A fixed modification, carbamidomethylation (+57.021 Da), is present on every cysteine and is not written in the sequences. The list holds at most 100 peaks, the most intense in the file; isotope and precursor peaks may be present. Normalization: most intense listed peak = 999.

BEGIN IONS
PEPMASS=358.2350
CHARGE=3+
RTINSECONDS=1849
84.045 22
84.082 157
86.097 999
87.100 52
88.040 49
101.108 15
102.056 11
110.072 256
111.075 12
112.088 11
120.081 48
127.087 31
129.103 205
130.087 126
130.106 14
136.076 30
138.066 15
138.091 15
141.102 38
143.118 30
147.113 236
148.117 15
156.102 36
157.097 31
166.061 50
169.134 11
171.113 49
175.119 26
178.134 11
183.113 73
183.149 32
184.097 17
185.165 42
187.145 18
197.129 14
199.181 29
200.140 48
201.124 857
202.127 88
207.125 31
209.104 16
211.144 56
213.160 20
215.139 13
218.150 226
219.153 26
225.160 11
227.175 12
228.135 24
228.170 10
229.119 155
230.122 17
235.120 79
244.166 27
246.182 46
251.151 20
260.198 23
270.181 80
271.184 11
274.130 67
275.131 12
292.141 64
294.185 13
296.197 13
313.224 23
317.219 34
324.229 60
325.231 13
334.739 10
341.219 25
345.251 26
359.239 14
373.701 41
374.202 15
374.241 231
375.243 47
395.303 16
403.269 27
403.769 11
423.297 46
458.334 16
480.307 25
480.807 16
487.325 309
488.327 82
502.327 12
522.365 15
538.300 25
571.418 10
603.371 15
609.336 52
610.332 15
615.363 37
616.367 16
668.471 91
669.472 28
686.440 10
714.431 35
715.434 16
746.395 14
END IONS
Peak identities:
* 84.082 = immonium K-NH3
* 86.097 = immonium L/I
* 87.100 = immonium L/I M+1
* 101.108 = immonium K
* 110.072 = immonium H
* 111.075 = immonium H M+1
* 129.103 = y1-H2O
* 130.087 = y1-NH3
* 130.106 = y1-H2O M+1
* 143.118 = a2
* 147.113 = y1
* 148.117 = y1 M+1
* 171.113 = b2
* 228.170 = y2-H2O
* 246.182 = y2
* 292.141 = internal GPH
* 324.229 = internal PLI
* 325.231 = internal PLI M+1
* 334.739 = y6++
* 345.251 = y3
* 403.269 = y7++
* 403.769 = y7++ M+1
* 423.297 = internal PLIV
* 458.334 = y4
* 480.307 = y9++
* 480.807 = y9++ M+1
* 522.365 = internal PLIVV
* 571.418 = y5
* 615.363 = b6
* 616.367 = b6 M+1
* 668.471 = y6
* 669.472 = y6 M+1
Candidates: {"LGPHPLIVVK": "very strong, 99%"}
Theoretical neutral mass: 1071.6805 Da | Intensity explained: 43% | Bonds covered: 9 of 9 | Observed mass: 1071.683 Da | Order not shown by the fragments: none

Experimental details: The enzyme used for digestion was trypsin. How were the ions fragmented? By HCD.